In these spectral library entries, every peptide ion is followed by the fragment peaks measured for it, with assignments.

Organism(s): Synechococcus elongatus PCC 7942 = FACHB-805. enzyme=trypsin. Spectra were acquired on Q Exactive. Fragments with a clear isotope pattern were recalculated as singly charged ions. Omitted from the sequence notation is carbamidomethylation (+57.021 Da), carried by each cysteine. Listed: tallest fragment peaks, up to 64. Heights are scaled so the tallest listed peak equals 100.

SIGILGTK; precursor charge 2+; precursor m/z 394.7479
x=120.081 y=3
x=123.080 y=1
x=128.107 y=7
x=129.102 y=7 y1-H2O
x=130.086 y=5 y1-NH3
x=136.076 y=6
x=143.118 y=4 int IG-CO
x=147.113 y=8 y1
x=159.076 y=2 int GT
x=167.104 y=4
x=171.113 y=4 int IG
x=173.128 y=100 a2
x=181.083 y=8
x=193.083 y=2
x=195.100 y=1
x=201.124 y=8 b2
x=207.099 y=2
x=209.078 y=2
x=209.115 y=5
x=225.110 y=5
x=235.094 y=1
x=237.110 y=3
x=239.175 y=1
x=248.160 y=6 y2
x=251.088 y=2
x=251.126 y=5
x=258.145 y=2 b3
x=276.182 y=2
x=284.195 y=2 int IGI
x=287.172 y=2 y3-H2O
x=304.177 y=8
x=305.182 y=20 y3
x=329.183 y=1
x=400.254 y=1 y4-H2O
x=418.265 y=15 y4
x=444.272 y=2
x=472.267 y=3
x=489.292 y=1
x=570.363 y=2 y6-H2O
x=588.371 y=44 y6
Conf.: secure, 99%

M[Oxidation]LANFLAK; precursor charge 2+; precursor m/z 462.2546
x=111.044 y=8
x=113.060 y=8
x=115.076 y=17
x=115.087 y=8
x=120.081 y=37 Imm-F
x=123.081 y=21
x=124.112 y=24
x=129.102 y=45 y1-H2O
x=130.086 y=38 y1-NH3
x=131.071 y=7
x=134.993 y=25
x=137.096 y=23
x=139.075 y=10
x=140.143 y=17
x=141.102 y=11
x=143.082 y=8
x=147.113 y=70 y1
x=149.045 y=8
x=150.988 y=14
x=155.107 y=8
x=158.092 y=8
x=169.086 y=18
x=169.122 y=13
x=169.134 y=79
x=170.117 y=14
x=175.119 y=15
x=179.106 y=10
x=183.101 y=16
x=185.081 y=12
x=186.087 y=26
x=189.998 y=17
x=192.999 y=22
x=195.115 y=8
x=199.097 y=10
x=208.010 y=8
x=210.026 y=75
x=211.009 y=7
x=212.020 y=8
x=215.127 y=17
x=218.150 y=66 y2
x=219.100 y=23
x=223.132 y=11
x=225.112 y=13
x=233.132 y=100 a2
x=237.110 y=23
x=249.111 y=10
x=261.124 y=32 b2
x=265.105 y=34
x=281.136 y=7
x=288.134 y=9
x=292.128 y=10
x=331.232 y=19 y3
x=333.156 y=36 int ANF
x=359.028 y=79
x=360.257 y=7
x=429.089 y=20
x=449.911 y=7
x=456.221 y=17
x=478.301 y=11 y4
x=529.279 y=9 b5-CH4SO
x=592.348 y=17 y5
x=663.385 y=75 y6
x=776.463 y=8 y7
x=786.455 y=43
Conf.: secure, 99%

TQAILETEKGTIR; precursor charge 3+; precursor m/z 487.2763
x=111.081 y=3
x=116.071 y=2
x=119.082 y=19
x=120.081 y=11
x=123.080 y=6
x=129.102 y=10
x=136.076 y=3
x=139.075 y=6
x=143.081 y=3
x=153.091 y=3
x=157.133 y=11
x=169.086 y=3
x=171.101 y=4
x=171.149 y=7
x=172.990 y=3
x=175.119 y=10 y1
x=177.088 y=3
x=181.085 y=5
x=185.129 y=7
x=185.164 y=2
x=195.076 y=5
x=197.107 y=21
x=198.035 y=2
x=199.143 y=3
x=199.181 y=3
x=210.027 y=2
x=215.126 y=8 y4-NH3 2+
x=217.133 y=2
x=224.131 y=6
x=225.139 y=8
x=226.028 y=13
x=226.119 y=4
x=227.090 y=2
x=227.126 y=3
x=230.024 y=4
x=230.113 y=14 b2
x=239.090 y=2
x=242.024 y=3
x=243.030 y=3
x=243.135 y=5
x=244.039 y=4
x=270.018 y=35
x=288.029 y=14
x=288.203 y=5 y2
x=298.050 y=10
x=301.148 y=5 b3
x=316.137 y=4
x=316.180 y=5
x=317.188 y=100
x=326.081 y=8
x=353.102 y=2
x=396.126 y=4
x=446.270 y=6 y4
x=474.272 y=3
x=503.291 y=2
x=574.368 y=4 y5
x=602.333 y=5
x=703.419 y=4 y6
x=730.381 y=5
x=804.459 y=13 y7
x=933.494 y=4 y8
x=934.507 y=5
x=1047.590 y=3
x=1089.129 y=2
Conf.: secure, 99%